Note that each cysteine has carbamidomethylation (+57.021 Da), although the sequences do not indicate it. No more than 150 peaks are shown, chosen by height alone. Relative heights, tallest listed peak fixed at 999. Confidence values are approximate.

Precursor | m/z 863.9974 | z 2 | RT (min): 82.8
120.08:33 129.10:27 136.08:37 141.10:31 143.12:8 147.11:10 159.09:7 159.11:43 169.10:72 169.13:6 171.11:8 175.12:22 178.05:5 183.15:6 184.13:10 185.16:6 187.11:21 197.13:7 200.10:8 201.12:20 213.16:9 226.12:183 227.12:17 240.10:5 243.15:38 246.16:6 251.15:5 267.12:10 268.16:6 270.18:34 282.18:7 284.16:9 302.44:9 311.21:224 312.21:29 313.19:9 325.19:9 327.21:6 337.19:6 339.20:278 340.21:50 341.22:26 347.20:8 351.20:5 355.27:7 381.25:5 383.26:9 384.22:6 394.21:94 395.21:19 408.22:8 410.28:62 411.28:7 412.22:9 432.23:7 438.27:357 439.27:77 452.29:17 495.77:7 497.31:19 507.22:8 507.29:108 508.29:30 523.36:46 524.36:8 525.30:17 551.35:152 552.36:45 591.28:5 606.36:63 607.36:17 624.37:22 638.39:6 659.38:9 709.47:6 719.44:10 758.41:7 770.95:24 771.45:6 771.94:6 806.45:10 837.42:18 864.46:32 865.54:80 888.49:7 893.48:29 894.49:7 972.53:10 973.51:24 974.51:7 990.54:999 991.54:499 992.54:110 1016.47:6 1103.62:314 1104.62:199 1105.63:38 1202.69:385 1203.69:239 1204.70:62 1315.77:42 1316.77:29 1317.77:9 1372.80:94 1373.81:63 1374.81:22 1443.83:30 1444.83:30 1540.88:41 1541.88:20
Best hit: SVPAGIVIPSFQALTAR
Confidence: confident, 99%
Alternatives: nothing close
Modified residues: none
Calculated monoisotopic mass: 1725.9778 Da
Error: +1.4 ppm
Explained intensity: 86%
Bond coverage: 13 of 16
Species: Homo sapiens
Observed mass: 1725.980 Da
Specificity: one end was not made by the enzyme
Order not fixed by the main ion series: S1-V2, Q12-L14
Interpreted peaks:
175.12  y1
246.16  y2
347.20  y3
659.38  y6
806.45  y7
893.48  y8
990.54  y9
495.77  y9++
1103.62  y10
1202.69  y11
1315.77  y12
1372.80  y13
1443.83  y14
1540.88  y15
770.95  y15++
187.11  b2
284.16  b3
412.22  b5
525.30  b6
624.37  b7
972.53  y9-H2O
973.51  y9-NH3
169.10  b2-H2O
337.19  b4-H2O
394.21  b5-H2O
507.29  b6-H2O
606.36  b7-H2O
719.44  b8-H2O
159.11  a2
384.22  a5
497.31  a6
143.12  internal GI-CO
169.13  internal VP-CO
171.11  internal GI
185.16  internal IV-CO
197.13  internal VP
200.10  internal QA
213.16  internal IV
226.12  internal PAG
268.16  internal VPA
270.18  internal GIV
313.19  internal QAL
325.19  internal VPAG
339.20  internal PAGI
341.22  internal AGIV
383.26  internal GIVI
438.27  internal PAGIV
551.35  internal PAGIVI
120.08  Imm-F
227.12  internal PAG M+1
340.21  internal PAGI M+1
395.21  b5-H2O M+1
439.27  internal PAGIV M+1
508.29  b6-H2O M+1
607.36  b7-H2O M+1
771.45  y15++ M+1
894.49  y8 M+1
974.51  y9-NH3 M+1
991.54  y9 M+1
992.54  y9 M+2
1104.62  y10 M+1
1105.63  y10 M+2
1203.69  y11 M+1
1204.70  y11 M+2
1316.77  y12 M+1
1317.77  y12 M+2
1373.81  y13 M+1
1374.81  y13 M+2
1444.83  y14 M+1
1541.88  y15 M+1

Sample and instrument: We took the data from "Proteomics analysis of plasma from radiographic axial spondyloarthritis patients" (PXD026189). The sample was sourced from Homo sapiens. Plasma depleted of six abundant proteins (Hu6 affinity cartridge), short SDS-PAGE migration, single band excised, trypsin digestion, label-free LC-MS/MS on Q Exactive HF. Sample details: material: depleted plasma; treatment: adalimumab; clinical group: axial spondyloarthritis, non-responder. Proteins were digested with trypsin. Measured on Q Exactive HF.